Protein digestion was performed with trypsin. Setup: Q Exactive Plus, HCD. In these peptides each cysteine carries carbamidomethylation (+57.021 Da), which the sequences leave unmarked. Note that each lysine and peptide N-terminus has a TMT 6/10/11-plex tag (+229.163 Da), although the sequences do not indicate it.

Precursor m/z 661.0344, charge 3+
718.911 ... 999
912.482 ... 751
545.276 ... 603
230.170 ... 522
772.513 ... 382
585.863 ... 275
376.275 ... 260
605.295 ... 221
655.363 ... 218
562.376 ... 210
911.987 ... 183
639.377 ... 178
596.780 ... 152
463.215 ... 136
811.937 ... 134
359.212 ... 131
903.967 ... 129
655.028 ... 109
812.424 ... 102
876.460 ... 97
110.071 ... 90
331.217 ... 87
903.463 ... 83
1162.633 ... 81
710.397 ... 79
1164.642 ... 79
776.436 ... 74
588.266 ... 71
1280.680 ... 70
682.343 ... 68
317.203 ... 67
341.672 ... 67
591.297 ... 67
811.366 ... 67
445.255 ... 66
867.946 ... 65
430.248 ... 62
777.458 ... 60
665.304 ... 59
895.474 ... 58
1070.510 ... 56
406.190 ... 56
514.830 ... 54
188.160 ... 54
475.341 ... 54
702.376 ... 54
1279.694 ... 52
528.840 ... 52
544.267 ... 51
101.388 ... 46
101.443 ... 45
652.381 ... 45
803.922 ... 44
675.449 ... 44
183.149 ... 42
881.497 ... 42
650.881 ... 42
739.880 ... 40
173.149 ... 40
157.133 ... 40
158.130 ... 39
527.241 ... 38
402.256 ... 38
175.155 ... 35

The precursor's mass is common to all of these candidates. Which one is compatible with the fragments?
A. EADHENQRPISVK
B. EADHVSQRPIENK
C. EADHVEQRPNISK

A, sequence EADHENQRPISVK. A count of matched b and y ions gives 20 for A, 9 for B and 9 for C.

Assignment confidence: 0.99
Annotated peaks: imm(H) at 110.071, intact tag at 230.170, a1 at 331.217, b4++ at 341.672, b1 at 359.212, y1 at 376.275, a2 at 402.256, b5++ at 406.190, b2 at 430.248, b6++ at 463.215, y2 at 475.341, b7++ at 527.241, y7++ at 528.840, b3 at 545.276, y3 at 562.376, y8++ at 585.863, b8-NH3++ at 596.780, b8++ at 605.295, p-H2O+++ at 655.028, p-NH3+++ at 655.363, y4 at 675.449, b4 at 682.343, y10-NH3++ at 710.397, y10++ at 718.911, y5 at 772.513, y11++ at 776.436, b5 at 811.366, y12++ at 811.937